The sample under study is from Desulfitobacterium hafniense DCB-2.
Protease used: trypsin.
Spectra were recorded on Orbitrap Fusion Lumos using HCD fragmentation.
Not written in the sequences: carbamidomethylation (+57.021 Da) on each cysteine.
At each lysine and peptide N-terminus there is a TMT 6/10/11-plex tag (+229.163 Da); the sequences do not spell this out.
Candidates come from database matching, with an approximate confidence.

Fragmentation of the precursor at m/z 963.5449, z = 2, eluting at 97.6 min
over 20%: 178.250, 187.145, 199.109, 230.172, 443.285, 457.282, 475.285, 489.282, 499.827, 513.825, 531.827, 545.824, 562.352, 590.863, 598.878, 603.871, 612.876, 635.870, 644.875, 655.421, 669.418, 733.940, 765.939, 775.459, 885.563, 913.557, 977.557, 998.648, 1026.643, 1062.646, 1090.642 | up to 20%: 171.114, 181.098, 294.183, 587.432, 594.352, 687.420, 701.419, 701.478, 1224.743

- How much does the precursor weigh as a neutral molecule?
  1925.075 Da; that is (m/z − 1.00728) times 2.

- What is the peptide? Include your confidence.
  KNM(+15.99)ELPTIETLY
Estimated confidence: 99%

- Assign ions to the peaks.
  587.432 b1 | 701.478 b2 | 977.557 b4 | 1090.642 b5 | 594.352 b6^2+ | 644.875 b7^2+ | 701.419 b8^2+ | 765.939 b9^2+ | 913.557 b4-CH4SO | 1026.643 b5-CH4SO | 1224.743 b7-CH4SO | 635.870 b7-H2O^2+ | 1062.646 a5 | 230.172 cleaved tag

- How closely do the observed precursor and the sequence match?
  Calculated m/z 963.5365 implies an error of +8.7 ppm.

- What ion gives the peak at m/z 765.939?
  m/z 765.939 = b9^2+; the first 9 residues (KNMELPTIE), charge 2+.

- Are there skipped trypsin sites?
  The number of missed sites is 1: after K1.